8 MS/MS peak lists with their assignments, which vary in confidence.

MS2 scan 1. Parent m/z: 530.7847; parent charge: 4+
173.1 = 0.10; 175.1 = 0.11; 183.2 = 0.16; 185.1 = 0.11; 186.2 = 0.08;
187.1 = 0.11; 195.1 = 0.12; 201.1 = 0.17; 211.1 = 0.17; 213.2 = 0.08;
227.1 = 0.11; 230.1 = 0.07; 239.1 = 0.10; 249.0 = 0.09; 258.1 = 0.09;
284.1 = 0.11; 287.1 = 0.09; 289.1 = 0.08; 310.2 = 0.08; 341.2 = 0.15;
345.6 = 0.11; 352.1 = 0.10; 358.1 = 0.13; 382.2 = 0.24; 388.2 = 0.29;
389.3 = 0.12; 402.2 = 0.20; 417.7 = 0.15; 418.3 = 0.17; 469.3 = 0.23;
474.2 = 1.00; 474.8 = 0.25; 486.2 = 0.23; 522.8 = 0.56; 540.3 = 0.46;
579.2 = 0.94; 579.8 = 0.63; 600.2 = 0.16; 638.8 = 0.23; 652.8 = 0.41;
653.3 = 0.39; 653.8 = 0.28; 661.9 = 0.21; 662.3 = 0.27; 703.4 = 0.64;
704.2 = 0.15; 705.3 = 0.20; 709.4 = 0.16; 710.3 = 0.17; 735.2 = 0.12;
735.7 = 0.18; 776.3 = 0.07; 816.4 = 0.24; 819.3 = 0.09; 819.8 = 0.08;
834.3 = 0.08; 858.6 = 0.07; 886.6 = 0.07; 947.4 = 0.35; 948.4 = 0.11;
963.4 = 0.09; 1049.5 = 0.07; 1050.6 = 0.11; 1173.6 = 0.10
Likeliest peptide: GSGGGRPH(cam)ALPIFLYAQGHK
Match confidence: 0.55
Runners-up: (cam)-GSGGGRPHALPIFLYAQGHK 0.25
The site of the modification is ambiguous.
Assigned peaks for the first candidate:
ion	m/z
y2	284.1
y3	341.2
b8^2	382.2
b9^2	417.7
y4	469.3
b10^2	474.2
b11^2	522.8
y5	540.3
b12^2	579.2
b13^2	652.8
y6	703.4
y6+i	704.2
b14^2	709.4
y13^2	776.3
y7	816.4
b9	834.3
b10	947.4
b10+i	948.4
y8	963.4
y10	1173.6

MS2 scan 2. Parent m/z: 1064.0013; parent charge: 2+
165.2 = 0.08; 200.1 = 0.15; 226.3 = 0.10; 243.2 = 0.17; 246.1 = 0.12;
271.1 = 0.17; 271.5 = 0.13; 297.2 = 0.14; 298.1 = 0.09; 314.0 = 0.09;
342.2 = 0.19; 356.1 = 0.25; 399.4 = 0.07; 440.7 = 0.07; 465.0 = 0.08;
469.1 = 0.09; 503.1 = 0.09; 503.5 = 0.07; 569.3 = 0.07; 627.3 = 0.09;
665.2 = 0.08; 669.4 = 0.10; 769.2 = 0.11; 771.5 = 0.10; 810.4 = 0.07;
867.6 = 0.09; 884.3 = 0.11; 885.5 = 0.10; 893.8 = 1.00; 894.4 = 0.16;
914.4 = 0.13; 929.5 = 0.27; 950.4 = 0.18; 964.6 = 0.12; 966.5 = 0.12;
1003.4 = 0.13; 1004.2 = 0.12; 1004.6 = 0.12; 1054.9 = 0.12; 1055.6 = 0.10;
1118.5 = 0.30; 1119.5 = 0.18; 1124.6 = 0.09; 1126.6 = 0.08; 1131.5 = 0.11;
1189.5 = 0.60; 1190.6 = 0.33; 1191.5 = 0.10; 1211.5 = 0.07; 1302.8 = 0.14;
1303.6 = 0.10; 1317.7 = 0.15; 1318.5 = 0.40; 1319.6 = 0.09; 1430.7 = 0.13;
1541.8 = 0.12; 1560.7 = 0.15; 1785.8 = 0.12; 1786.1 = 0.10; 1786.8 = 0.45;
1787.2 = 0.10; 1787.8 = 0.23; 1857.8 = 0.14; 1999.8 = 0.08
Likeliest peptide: GAAAAPEEIKADAENGEAGEAR
Match confidence: 0.90
Runners-up: nothing close
Chemical formula: C86H139N27O36
Matched intensity: 46%
Order not shown by the fragments: G1-A3, P6-E8, A13-E17, A18-E20, A21-R22
Assigned peaks:
ion	m/z
b3	200.1
a4	243.2
y2	246.1
b4	271.1
b5	342.2
y5	503.1
a8	669.4
y15-18^2	771.5
b9	810.4
y17^2	893.8
y9-18	914.4
y19^2	964.6
y10	1003.4
p-18^2	1054.9
y11	1118.5
y11+i	1119.5
b12	1124.6
y12	1189.5
y12+i	1190.6
y13	1317.7
y14	1430.7
y17	1785.8

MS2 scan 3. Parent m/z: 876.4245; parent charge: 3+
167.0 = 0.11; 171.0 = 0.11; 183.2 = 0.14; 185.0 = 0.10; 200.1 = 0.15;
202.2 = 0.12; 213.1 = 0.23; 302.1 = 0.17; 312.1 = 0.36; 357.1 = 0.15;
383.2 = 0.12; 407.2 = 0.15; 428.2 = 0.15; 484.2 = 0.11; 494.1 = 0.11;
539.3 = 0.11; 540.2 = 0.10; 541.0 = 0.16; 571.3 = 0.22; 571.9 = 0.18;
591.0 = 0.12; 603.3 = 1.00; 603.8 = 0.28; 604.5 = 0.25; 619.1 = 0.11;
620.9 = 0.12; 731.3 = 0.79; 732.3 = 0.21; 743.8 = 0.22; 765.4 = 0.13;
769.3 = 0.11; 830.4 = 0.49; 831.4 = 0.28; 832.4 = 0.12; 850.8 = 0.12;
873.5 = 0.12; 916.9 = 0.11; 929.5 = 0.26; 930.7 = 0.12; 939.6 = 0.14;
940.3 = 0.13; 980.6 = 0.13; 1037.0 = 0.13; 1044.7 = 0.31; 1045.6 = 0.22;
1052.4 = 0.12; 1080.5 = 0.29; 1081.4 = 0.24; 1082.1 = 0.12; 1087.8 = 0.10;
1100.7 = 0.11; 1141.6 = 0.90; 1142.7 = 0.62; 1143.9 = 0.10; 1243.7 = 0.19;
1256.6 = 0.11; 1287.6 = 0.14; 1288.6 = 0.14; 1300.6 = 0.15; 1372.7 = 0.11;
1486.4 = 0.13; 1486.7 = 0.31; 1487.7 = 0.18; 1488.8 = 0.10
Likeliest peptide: AQEEMAH(cam)LLYGADPDVVQPMTVR
Match confidence: 0.35
Runners-up: AQEEM(cam)AHLLYGADPDVVQPMTVR 0.15; AQEE(cam)MAHLLYGADPDVVQPMTVR 0.10; AQE(cam)EMAHLLYGADPDVVQPMTVR 0.10
The site of the modification is ambiguous.
Assigned peaks for the first candidate:
ion	m/z
b2	200.1
b3-17	312.1
b8^2	484.2
b9^2	541.0
b5-18 or y10^2	571.3
y5	603.3
y6	731.3
y6+i	732.3
b13^2	743.8
y7	830.4
y7+i	831.4
y8	929.5
y8+i	930.7
y9	1044.7
y9+i	1045.6
a9 or b19-18^2	1052.4
b9	1080.5
b9+i	1081.4
y10	1141.6
y10+i	1142.7
b10	1243.7
y11	1256.6
b11	1300.6
b13	1486.7
b13+i	1487.7

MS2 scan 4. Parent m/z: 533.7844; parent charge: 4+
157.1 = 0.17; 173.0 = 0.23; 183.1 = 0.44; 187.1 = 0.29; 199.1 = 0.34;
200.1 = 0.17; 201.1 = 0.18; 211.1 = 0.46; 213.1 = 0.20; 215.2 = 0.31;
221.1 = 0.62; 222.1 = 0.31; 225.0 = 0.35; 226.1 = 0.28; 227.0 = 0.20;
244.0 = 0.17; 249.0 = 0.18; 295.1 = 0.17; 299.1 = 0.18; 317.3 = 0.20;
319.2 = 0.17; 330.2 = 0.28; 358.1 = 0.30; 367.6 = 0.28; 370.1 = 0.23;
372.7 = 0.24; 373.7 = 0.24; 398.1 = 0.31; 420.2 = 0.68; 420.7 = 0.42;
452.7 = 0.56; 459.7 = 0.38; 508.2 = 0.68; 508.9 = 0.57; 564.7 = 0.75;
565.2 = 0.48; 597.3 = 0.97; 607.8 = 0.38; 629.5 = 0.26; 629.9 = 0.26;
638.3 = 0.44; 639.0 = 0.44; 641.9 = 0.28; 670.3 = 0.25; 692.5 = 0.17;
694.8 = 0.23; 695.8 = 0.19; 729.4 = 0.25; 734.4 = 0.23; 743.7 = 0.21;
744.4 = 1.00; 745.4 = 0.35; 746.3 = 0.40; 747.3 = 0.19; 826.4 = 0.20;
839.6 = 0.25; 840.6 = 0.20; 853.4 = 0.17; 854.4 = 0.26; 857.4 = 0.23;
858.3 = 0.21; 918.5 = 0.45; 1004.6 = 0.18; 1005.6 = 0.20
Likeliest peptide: GDGGGRPHALPIFLFAQGH(cam)K
Match confidence: 0.65
Runners-up: GDGGGRPHALPIFLFAQGHK(cam) 0.05
The site of the modification is ambiguous.
Assigned peaks for the first candidate:
ion	m/z
b2	173.0
b8^2	367.6
y6^2	372.7
y3	398.1
b10^2	459.7
b11^2	508.2
b12^2	564.7
y5 or b7	597.3
y10^2	607.8
b13^2	638.3
b14^2	694.8
b8	734.4
y6	744.4
y6+i	745.4
y7	857.4
b10	918.5
y8	1004.6

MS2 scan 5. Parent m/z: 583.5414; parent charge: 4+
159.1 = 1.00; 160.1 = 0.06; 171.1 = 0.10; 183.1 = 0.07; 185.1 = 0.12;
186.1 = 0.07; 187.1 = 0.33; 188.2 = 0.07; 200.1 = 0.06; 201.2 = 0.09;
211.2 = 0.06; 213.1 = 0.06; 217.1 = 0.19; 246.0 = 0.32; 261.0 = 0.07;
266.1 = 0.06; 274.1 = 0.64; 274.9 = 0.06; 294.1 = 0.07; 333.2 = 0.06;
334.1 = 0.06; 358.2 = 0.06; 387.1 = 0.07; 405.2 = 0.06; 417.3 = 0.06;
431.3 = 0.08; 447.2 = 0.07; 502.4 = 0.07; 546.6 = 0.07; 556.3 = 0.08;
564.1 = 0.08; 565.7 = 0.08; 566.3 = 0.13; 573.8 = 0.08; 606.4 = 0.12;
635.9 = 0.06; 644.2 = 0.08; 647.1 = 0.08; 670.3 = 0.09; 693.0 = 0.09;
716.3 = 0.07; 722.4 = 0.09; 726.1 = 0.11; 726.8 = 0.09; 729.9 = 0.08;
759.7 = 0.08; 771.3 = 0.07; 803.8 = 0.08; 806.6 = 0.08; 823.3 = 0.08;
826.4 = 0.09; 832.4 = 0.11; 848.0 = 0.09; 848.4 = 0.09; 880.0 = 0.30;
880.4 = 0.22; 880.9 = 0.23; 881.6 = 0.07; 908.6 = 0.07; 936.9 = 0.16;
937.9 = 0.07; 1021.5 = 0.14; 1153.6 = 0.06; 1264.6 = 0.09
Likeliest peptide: none found

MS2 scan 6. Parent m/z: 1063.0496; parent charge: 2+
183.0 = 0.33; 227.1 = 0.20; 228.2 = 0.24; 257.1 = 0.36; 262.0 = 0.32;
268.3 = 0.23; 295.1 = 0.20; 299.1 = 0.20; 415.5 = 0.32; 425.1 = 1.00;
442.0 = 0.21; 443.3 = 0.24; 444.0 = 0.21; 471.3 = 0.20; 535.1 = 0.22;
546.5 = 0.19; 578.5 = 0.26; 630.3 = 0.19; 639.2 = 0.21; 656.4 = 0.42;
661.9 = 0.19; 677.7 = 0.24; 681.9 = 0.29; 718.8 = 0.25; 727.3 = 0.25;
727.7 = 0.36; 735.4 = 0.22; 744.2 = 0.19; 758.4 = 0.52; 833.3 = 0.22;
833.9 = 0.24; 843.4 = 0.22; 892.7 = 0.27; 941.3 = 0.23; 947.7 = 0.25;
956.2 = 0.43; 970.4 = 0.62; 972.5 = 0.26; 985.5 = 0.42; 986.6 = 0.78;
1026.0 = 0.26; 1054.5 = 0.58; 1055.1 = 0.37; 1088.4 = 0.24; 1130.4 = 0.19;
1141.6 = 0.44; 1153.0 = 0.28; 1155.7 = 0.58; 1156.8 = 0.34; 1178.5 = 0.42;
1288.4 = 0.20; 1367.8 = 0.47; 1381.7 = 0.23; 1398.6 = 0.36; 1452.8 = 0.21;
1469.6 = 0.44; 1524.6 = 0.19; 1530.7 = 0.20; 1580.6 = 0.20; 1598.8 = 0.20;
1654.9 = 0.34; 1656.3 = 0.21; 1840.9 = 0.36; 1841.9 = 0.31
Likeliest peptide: K(cam)VSVGQAQDGIGAVSFVYDK
Match confidence: 0.60
Runners-up: (cam)-KVSVGQAQDGIGAVSFVYDK 0.10
The site of the modification is ambiguous.
Assigned peaks for the first candidate:
ion	m/z
a2	257.1
y2	262.0
b2-17	268.3
y3	425.1
a4	443.3
b4	471.3
y11^2	578.5
b6-17	639.2
b6	656.4
b7	727.3
y14^2	735.4
y6	758.4
b9	970.4
y9	985.5
y11	1155.7
y11+i	1156.8
b14	1367.8
y13-17	1381.7
y13	1398.6
y14-17	1452.8
y14	1469.6
y16	1654.9
y18	1840.9
y18+i	1841.9

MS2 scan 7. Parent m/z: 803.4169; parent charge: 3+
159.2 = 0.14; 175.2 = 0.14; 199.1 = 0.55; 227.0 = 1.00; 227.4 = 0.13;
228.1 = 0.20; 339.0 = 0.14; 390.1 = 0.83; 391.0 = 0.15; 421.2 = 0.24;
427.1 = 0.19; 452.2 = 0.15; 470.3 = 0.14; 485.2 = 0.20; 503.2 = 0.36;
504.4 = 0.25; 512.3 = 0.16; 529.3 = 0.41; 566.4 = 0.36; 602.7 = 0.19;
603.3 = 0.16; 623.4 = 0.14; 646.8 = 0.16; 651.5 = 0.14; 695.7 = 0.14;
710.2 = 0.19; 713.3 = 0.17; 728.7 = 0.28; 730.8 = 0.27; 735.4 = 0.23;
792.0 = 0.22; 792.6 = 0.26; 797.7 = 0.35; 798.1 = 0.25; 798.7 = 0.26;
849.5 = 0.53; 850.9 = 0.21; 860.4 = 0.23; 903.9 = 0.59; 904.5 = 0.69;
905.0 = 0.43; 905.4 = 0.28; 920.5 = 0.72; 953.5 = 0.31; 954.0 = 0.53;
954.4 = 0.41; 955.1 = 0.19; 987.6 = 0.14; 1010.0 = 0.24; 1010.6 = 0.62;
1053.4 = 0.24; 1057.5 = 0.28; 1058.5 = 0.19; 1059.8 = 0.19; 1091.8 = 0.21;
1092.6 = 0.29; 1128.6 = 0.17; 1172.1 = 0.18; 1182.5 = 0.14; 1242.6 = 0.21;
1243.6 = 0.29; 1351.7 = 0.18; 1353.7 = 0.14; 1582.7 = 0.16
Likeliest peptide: (+26)-EAYLVSHNLLNAHAEAVEVFR
Match confidence: 0.85
Runners-up: nothing close
Matched intensity: 50%
Order not shown by the fragments: E1-A2, E15-E18, V19-F20
Assigned peaks:
ion	m/z
y1	175.2
a2	199.1
b2	227.0
b3	390.1
b3+i	391.0
y3	421.2
b4-18	485.2
b4	503.2
y9^2	529.3
y13^2	735.4
y14^2	792.0
p-18^3	797.7
y7	849.5
y15^2	860.4
y16^2	903.9
y8	920.5
y17^2	954.0
y18^2	1010.0
b9	1053.4
y9	1057.5
y9+i	1058.5
y19^2	1091.8
y10	1128.6
y11	1242.6
b12	1351.7
y14	1582.7

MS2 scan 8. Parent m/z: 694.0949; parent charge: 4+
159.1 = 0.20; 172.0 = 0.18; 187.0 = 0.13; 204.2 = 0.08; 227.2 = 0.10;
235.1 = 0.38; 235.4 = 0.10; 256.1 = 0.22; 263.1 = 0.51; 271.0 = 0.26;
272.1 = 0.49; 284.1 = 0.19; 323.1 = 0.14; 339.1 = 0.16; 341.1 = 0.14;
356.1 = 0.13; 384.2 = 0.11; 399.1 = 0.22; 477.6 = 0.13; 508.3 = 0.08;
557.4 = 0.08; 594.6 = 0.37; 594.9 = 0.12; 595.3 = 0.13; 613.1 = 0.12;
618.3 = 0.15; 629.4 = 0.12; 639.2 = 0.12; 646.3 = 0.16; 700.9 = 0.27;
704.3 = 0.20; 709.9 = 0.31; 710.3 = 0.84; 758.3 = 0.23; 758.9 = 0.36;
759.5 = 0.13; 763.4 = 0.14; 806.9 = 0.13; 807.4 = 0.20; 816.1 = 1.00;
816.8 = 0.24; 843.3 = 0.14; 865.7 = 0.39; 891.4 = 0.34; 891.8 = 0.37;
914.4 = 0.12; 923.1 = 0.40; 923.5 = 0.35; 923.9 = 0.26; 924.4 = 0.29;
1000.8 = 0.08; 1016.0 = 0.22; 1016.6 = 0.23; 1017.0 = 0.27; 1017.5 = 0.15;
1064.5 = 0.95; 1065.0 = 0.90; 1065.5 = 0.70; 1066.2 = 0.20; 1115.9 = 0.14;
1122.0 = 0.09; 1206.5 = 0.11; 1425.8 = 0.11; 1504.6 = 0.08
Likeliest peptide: VYVGNLPWDVDN(deam)GRLEQLFSEHGK
Match confidence: 0.90
Runners-up: VYVGNLPWDVDNGRLEQ(deam)LFSEHGK 0.05
The site of the modification is ambiguous.
Chemical formula: C125H185N33O39
Matched intensity: 44%
Order not shown by the fragments: V1-Y2, G4-L6, G13-R14, L15-L18, S20-E21, G23-K24
Assigned peaks for the first candidate:
ion	m/z
immonium W	159.1
y2-17	187.0
y2	204.2
a2	235.1
b2	263.1
y3-18	323.1
y3	341.1
y5	557.4
y10^2	594.6
b6-17	629.4
b6	646.3
y12^2	700.9
y6	704.3
y18^3	710.3
y13^2	758.9
y14-18^2	806.9
y14^2	816.1
y15^2	865.7
y16^2	923.1
y17^2	1016.0
y18^2	1064.5
y21^2	1206.5

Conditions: The analysed material came from Arabidopsis thaliana. The study examines how TTL3 and related TTL family members in Arabidopsis control lateral root formation, brassinosteroid response and cell wall properties. For proteomics, TTL3-GFP complexes were immunoprecipitated from seedlings and compared with free GFP controls to identify interacting proteins. Protein cleavage by trypsin. The spectra were recorded on Orbitrap Fusion. Low-resolution MS/MS; allow 0.5 m/z on fragment masses.